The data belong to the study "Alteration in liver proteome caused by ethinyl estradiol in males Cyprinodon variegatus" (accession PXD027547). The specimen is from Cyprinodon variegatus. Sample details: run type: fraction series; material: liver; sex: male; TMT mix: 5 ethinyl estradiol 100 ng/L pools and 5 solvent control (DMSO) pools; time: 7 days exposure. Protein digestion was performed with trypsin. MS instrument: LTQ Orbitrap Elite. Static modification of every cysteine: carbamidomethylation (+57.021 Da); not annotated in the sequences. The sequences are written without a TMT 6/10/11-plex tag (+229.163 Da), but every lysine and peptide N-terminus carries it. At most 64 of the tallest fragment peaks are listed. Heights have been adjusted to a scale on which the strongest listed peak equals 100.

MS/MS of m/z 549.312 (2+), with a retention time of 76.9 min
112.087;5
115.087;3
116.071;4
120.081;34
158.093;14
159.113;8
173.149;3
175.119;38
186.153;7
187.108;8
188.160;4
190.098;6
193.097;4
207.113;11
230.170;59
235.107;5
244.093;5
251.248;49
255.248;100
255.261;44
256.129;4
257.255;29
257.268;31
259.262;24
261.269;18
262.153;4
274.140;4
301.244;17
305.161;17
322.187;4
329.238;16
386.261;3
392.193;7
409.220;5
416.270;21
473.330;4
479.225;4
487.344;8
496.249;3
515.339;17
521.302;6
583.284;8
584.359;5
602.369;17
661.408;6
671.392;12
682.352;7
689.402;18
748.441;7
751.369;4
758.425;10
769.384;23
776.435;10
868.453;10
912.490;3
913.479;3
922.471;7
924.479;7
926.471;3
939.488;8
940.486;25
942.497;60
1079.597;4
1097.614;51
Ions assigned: 175.12 = y1; 322.19 = y2; 409.22 = y3; 496.25 = y4; 583.28 = y5; 682.35 = y6; 769.38 = y7; 329.24 = b1; 416.27 = b2; 515.34 = b3; 602.37 = b4; 689.40 = b5; 776.44 = b6; 158.09 = y1-NH3; 305.16 = y2-NH3; 392.19 = y3-NH3; 479.23 = y4-NH3; 751.37 = y7-H2O; 584.36 = b4-H2O; 671.39 = b5-H2O; 758.43 = b6-H2O; 301.24 = a1; 487.34 = a3; 661.41 = a5; 748.44 = a6; 1097.61 = parent; 256.13 = internal SVS-H2O; 274.14 = internal SVS; 112.09 = imm. R-NH3; 120.08 = imm. F; 230.17 = cleaved tag
Likeliest peptide: VSVSSSFR [firm, 99%]
Modifications: only the fixed ones | Molecular formula: C45[13C]4H81N12[15N]O15 | Share of listed intensity explained: 47% | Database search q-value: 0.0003 | Protein match: Keratin 18a, tandem duplicate 1 (A0A3Q2DAG1) | Position in protein: 46-53 | Organism: Cyprinodon variegatus | Measured neutral mass: 1096.609 Da | Order not fixed by the main ion series: none